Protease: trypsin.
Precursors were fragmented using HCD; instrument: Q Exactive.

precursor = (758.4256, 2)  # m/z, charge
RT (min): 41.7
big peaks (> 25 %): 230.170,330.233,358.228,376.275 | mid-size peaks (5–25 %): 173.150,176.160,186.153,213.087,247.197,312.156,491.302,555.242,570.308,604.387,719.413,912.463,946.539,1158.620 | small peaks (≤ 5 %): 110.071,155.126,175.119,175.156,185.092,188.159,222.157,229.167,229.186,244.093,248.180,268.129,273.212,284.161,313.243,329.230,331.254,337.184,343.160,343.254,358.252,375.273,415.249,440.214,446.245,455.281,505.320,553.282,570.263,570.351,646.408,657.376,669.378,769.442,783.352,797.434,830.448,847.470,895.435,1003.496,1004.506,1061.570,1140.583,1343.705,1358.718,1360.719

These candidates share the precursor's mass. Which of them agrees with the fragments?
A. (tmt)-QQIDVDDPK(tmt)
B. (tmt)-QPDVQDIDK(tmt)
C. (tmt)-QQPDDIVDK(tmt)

B: (tmt)-QPDVQDIDK(tmt).

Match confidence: 0.99
Matched peaks: 376.28 [y1] | 491.30 [y2] | 604.39 [y3] | 719.41 [y4] | 847.47 [y5] | 946.54 [y6] | 1061.57 [y7] | 1158.62 [y8] | 358.23 [b1] | 455.28 [b2] | 570.31 [b3] | 669.38 [b4] | 797.43 [b5] | 912.46 [b6] | 830.45 [y5-NH3] | 553.28 [b3-NH3] | 895.44 [b6-NH3] | 330.23 [a1] | 769.44 [a5] | 185.09 [internal-PD-CO] | 213.09 [internal-PD] | 244.09 [internal-QD] | 312.16 [internal-PDV] | 343.16 [internal-DVQ] | 440.21 [internal-PDVQ] | 555.24 [internal-PDVQD] | 230.17 [intact tag]